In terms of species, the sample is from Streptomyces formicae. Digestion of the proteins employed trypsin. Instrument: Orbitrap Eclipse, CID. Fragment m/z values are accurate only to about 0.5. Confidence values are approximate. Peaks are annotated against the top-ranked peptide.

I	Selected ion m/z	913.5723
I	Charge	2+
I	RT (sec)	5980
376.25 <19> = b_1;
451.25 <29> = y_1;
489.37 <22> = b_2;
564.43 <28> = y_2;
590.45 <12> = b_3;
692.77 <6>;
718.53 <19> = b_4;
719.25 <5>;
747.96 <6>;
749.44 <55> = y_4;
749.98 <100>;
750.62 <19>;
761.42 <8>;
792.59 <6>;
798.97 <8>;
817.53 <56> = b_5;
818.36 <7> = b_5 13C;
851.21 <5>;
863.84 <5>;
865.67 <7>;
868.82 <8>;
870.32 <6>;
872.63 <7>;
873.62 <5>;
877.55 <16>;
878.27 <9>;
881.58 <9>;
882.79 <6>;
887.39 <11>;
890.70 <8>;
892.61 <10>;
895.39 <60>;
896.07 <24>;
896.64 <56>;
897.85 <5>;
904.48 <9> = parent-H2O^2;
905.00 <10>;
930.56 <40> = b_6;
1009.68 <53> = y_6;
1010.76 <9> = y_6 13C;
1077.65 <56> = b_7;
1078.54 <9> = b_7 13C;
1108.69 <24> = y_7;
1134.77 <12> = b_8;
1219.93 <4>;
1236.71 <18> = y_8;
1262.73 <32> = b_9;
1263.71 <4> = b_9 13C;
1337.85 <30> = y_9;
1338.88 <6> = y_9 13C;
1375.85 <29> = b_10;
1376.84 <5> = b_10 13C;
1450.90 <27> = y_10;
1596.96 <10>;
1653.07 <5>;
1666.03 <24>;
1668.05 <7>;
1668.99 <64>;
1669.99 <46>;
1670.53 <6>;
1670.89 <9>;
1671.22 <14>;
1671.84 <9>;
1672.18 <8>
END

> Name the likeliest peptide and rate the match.
1) (tmtpro)-ALTQVLFGQLK(tmtpro) - high, 99%

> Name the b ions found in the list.
b1, b2, b3, b4, b5, b6, b7, b8, b9 and b10.

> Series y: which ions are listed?
y1, y2, y4, y6, y7, y8, y9 and y10.

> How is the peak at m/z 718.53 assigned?
The ion b_4 accounts for m/z 718.53: the first 4 residues (ALTQ), charge 1+.

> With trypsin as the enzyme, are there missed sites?
No missed cleavages.